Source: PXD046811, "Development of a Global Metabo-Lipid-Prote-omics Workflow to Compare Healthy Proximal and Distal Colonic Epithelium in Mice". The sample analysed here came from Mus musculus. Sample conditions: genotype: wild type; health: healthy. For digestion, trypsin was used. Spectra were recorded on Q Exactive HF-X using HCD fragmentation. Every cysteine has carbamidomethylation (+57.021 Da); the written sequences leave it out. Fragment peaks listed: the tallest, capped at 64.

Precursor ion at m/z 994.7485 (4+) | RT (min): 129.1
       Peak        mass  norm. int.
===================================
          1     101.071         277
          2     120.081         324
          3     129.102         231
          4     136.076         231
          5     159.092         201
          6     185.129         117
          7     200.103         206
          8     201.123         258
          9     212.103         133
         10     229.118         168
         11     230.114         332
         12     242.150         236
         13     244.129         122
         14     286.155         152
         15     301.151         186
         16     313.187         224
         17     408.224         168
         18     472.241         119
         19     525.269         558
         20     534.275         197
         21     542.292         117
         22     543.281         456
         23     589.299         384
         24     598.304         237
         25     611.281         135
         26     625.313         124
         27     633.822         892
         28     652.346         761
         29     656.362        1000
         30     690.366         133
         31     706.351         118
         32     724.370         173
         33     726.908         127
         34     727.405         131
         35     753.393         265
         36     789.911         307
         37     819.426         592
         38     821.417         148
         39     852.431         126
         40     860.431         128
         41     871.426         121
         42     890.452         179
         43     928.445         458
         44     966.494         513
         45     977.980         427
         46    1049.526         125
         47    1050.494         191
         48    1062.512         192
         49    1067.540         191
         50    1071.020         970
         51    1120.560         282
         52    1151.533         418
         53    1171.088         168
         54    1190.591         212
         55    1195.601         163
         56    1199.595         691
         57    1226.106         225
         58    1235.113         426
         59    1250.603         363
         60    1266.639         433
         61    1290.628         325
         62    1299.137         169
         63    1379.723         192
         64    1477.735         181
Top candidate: DLDKAIYFTQALQAGTVWVNTYNIVTCHTPFGGFK
How sure: 99%
Close rivals: none in contention
PTMs: only the fixed ones
Explained intensity: 94%
Bond coverage: 26 of 34
Protein: Aldehyde dehydrogenase X, mitochondrial (Aldh1b1, Q9CZS1)
Residues: 454-488
Taxon: Mus musculus
Observed mass: 3974.965 Da
Peak identities:
b6+ 656.362
y18++ 1071.020
b11++ 633.822
y6+ 652.346
y21++ 1199.595
b7+ 819.426
b5-H2O+ 525.269
b8+ 966.494
y16++ 928.445
b5+ 543.281
b11+ 1266.639
y17++ 977.980
y22++ 1235.113
y10+ 1151.533
b10-H2O++ 589.299
y11+ 1250.603
internal-TQ 230.114
y23-NH3++ 1290.628
imm F 120.081
b14++ 789.911
y19++ 1120.560
imm Q 101.071
y7+ 753.393
a2+ 201.123
b10++ 598.304
internal-LQ 242.150
imm Y 136.076
y1-H2O+ 129.102
y22-H2O++ 1226.106
internal-QAL 313.187
y21-H2O++ 1190.591
internal-QA 200.103
imm W 159.092
b9++ 534.275
y18-NH3++ 1062.512
b12+ 1379.723
y9+ 1050.494
b9+ 1067.540
internal-TQA 301.151
y13+ 1477.735
y8+ 890.452
y23++ 1299.137
y4+ 408.224
y20++ 1171.088
b2+ 229.118
b10+ 1195.601
internal-VW 286.155
internal-TQ-H2O 212.103
b12++ 690.366
b16-NH3++ 860.431
b9-H2O+ 1049.526
b11-NH3++ 625.313
internal-DK 244.129
y15++ 871.426
b4+ 472.241
internal-AI 185.129